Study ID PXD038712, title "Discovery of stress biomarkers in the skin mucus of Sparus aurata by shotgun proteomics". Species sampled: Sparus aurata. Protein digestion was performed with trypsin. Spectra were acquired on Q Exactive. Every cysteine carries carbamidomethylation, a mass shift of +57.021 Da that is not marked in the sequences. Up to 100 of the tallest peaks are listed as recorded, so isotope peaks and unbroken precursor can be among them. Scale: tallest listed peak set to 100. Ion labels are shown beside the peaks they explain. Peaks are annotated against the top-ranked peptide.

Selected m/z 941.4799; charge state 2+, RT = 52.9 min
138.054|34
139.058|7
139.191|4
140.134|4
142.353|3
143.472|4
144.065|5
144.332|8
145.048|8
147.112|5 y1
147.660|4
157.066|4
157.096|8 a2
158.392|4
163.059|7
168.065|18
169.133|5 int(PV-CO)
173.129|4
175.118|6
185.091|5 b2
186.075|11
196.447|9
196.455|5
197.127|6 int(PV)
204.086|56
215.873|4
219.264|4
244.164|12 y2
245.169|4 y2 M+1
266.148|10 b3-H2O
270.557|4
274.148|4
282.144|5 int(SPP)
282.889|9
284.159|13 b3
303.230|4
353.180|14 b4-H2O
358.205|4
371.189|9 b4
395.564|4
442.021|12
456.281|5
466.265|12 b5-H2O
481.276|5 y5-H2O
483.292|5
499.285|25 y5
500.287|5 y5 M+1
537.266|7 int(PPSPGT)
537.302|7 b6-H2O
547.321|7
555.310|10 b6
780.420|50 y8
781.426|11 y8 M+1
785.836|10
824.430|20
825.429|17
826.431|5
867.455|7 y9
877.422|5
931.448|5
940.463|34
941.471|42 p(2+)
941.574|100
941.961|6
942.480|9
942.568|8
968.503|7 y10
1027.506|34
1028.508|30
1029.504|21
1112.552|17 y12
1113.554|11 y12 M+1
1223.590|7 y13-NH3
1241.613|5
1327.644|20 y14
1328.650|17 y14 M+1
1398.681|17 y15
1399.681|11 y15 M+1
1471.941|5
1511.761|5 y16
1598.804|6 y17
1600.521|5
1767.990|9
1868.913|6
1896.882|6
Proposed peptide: SPVSLASQGSTSPPSPGTPK, probability 0.99
PTMs: none
Precursor mass error: -1.4 ppm
Intensity explained: 39%
Source protein: Rho guanine nucleotide exchange factor 26 (ARHGEF26, A0A671V6R6)
Peptide ends: one end was not made by the enzyme
Order not fixed by the main ion series: S1-P2, S7-Q8, G9-S10, P13-S15, P16-T18